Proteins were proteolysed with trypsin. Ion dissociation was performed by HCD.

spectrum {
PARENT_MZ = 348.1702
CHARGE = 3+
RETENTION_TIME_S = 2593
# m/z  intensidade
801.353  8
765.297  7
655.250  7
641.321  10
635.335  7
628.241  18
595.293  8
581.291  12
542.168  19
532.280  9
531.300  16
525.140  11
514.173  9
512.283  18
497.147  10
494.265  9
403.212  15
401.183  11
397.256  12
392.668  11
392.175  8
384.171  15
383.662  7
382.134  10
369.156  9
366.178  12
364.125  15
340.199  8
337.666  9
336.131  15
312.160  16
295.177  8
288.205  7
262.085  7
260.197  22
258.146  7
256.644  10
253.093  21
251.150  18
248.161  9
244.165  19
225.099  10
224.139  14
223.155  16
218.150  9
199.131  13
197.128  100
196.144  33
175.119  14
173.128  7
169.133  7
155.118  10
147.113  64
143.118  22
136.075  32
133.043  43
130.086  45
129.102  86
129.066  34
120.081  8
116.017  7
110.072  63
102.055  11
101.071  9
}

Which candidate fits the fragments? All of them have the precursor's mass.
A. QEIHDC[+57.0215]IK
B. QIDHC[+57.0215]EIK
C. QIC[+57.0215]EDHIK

QIC[+57.0215]EDHIK, listed as C. Looking at matched b and y ions, we get 2 for A, 4 for B and 9 for C.

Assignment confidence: high
Annotation: a1+ 101.07, Imm-E 102.06, Imm-H 110.07, y1-H2O+ 129.10, y1-NH3+ 130.09, Imm-C(cam) 133.04, y1+ 147.11, y3++ 199.13, b2-H2O+ 224.14, y4++ 256.64, y2+ 260.20, y5-H2O++ 312.16, internal EDH-H2O 364.13, internal DHI 366.18, internal EDH 382.13, b3-H2O+ 384.17, y6-H2O++ 392.18, y6-NH3++ 392.67, y3+ 397.26, y6++ 401.18, y4-H2O+ 494.27, y4+ 512.28, internal C[+57.0215]EDH 542.17, b5-H2O+ 628.24, y5+ 641.32, b6-H2O+ 765.30, y6+ 801.35